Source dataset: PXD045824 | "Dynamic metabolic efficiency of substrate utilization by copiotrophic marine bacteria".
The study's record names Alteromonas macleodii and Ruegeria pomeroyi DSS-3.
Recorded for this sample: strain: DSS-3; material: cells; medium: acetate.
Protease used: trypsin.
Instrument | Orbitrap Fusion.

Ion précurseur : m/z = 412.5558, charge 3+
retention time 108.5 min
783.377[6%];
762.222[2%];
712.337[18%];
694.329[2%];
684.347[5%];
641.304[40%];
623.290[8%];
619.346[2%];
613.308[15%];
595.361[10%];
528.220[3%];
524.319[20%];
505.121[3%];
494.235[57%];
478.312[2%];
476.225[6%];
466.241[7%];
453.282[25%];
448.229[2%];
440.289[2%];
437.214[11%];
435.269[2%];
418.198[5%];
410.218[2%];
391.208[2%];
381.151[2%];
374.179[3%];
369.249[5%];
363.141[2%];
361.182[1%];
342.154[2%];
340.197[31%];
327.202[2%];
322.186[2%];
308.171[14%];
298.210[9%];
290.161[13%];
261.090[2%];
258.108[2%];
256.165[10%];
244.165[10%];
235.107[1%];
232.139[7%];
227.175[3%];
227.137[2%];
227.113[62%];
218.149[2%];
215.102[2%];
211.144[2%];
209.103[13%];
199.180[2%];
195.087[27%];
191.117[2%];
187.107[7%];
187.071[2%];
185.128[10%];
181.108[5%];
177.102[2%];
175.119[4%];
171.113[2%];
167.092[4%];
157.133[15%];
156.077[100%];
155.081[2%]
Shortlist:
#1 HGLEGFAALLAH (99%)
Modified residues: none
Intensity explained: 86%
Bond coverage: 10 of 11
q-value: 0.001
From protein: NAD(P) transhydrogenase subunit beta (pntB, Q5LPM9)
Residues: 121-132
Neutral mass: 1234.646 Da
Specificity: one end was not made by the enzyme
Ions assigned: y(1) at 156.077, AL-CO internal at 157.133, a(2) at 167.092, GL internal at 171.113, AL internal at 185.128, EG internal at 187.071, b(2) at 195.087, LL-CO internal at 199.180, y(2)-H2O at 209.103, y(2) at 227.113, LL internal at 227.175, AAL internal at 256.165, b(3)-H2O at 290.161, ALL internal at 298.210, b(3) at 308.171, y(3)-H2O at 322.186, y(3) at 340.197, AALL internal at 369.249, y(4)-H2O at 435.269, b(4) at 437.214, y(4) at 453.282, a(5) at 466.241, b(5)-H2O at 476.225, b(5) at 494.235, y(5) at 524.319, y(6) at 595.361, a(6) at 613.308, b(6)-H2O at 623.290, b(6) at 641.304, a(7) at 684.347, b(7)-H2O at 694.329, b(7) at 712.337, b(8) at 783.377